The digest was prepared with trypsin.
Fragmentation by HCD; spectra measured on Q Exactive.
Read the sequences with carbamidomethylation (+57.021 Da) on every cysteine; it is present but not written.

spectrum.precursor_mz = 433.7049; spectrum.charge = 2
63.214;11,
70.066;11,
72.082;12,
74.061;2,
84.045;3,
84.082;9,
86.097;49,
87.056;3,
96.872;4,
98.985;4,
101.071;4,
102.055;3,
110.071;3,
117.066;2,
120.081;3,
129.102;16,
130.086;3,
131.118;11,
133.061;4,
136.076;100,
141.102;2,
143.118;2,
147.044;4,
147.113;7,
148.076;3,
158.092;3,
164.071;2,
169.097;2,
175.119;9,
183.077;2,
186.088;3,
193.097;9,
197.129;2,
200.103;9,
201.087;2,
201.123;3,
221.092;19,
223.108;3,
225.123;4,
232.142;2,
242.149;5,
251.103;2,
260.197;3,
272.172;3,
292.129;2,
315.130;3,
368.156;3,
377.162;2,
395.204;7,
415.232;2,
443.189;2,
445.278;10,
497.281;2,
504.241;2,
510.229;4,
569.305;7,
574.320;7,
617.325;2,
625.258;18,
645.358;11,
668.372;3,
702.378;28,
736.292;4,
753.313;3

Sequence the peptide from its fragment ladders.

Converting the precursor at m/z 433.7049 (2+) to neutral mass gives 865.395 Da.

y ions read from the C-terminal end; the starting point is water plus a proton (19.018):
y1 175.119: +156.101 = R
y2 232.142: +57.023 = G
y3 395.204: +163.062 = Y
y4 510.229: +115.025 = D
y5 625.258: +115.029 = D
y6 753.313: +128.055 = Q
MH+ - last y ion: 113.09 = L/I

Calculated mass 865.393 Da; matched peptide LQDDYGR. The mass differences alone cannot distinguish L from I.

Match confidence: 99%
Interpreted peaks: {"immonium Q-NH3": 84.045, "immonium L/I": 86.097, "immonium Q": 101.071, "immonium Y": 136.076, "y_1-NH3": 158.092, "y_1": 175.119, "internal YG-CO": 193.097, "internal YG": 221.092, "b_2-NH3": 225.123, "y_2": 232.142, "b_2": 242.149, "y_6-H2O²⁺": 368.156, "y_6²⁺": 377.162, "y_3": 395.204, "y_4": 510.229, "y_5": 625.258, "y_6-NH3": 736.292, "y_6": 753.313}